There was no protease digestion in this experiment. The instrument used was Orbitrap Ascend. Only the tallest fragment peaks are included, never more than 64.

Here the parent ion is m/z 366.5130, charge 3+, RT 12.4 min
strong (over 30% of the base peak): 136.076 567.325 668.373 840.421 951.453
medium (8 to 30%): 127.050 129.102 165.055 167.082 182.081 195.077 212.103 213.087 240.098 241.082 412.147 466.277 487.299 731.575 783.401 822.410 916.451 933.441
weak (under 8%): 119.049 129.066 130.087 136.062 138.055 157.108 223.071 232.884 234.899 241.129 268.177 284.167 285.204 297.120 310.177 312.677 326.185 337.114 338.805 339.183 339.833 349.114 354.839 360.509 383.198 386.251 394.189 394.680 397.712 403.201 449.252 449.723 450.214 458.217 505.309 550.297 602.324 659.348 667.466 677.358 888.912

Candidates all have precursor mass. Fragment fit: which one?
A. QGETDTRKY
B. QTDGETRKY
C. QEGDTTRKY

Answer: C
How many b and y ions match? 8 for A, 7 for B and 10 for C.

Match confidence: 0.99
Peak labels: 136.076 -> immonium Y | 182.081 -> y1 | 240.098 -> b2-H2O | 241.082 -> b2-NH3 | 284.167 -> y4 2+ | 285.204 -> int(RK) | 297.120 -> b3-H2O | 310.177 -> y2 | 360.509 -> parent-H2O 3+ | 383.198 -> y6-H2O 2+ | 386.251 -> int(TRK) | 394.680 -> b7 2+ | 412.147 -> b4-H2O | 449.252 -> y3-NH3 | 449.723 -> b8-H2O 2+ | 450.214 -> b8-NH3 2+ | 466.277 -> y3 | 487.299 -> int(TTRK) | 550.297 -> y4-NH3 | 567.325 -> y4 | 668.373 -> y5 | 783.401 -> y6 | 822.410 -> y7-H2O | 840.421 -> y7 | 916.451 -> b8 | 951.453 -> y8-H2O